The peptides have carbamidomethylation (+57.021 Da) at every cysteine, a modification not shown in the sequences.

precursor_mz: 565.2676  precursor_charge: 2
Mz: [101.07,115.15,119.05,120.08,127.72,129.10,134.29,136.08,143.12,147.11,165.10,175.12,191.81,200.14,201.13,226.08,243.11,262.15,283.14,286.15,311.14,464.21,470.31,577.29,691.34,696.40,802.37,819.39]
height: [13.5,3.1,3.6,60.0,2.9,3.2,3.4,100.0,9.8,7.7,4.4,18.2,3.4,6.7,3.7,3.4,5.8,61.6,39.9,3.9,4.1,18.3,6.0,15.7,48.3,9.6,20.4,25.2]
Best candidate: YFQNISDSR (confident)
Modified residues: none
Elemental formula: C49H72N14O17
Calculated monoisotopic mass: 1128.5200 Da
Share of listed intensity explained: 85%
Bonds covered: 6 of 8
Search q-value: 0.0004
From protein: Uncharacterized protein (TPE_1347, S5ZML5)
Protein positions: 123-131
Order not fixed by the main ion series: Y1-F2, S6-D7
Peak identities: y1 (175.12); y2 (262.15); y4 (464.21); y5 (577.29); y6 (691.34); y7 (819.39); b2 (311.14); y7-NH3 (802.37); a2 (283.14); internal-QN (243.11); imm. Q (101.07); imm. F (120.08); imm. Y (136.08)

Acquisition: The sample: organism: Treponema pedis; material: cell pellet. Proteins were proteolysed with trypsin. Acquisition was done on Q Exactive.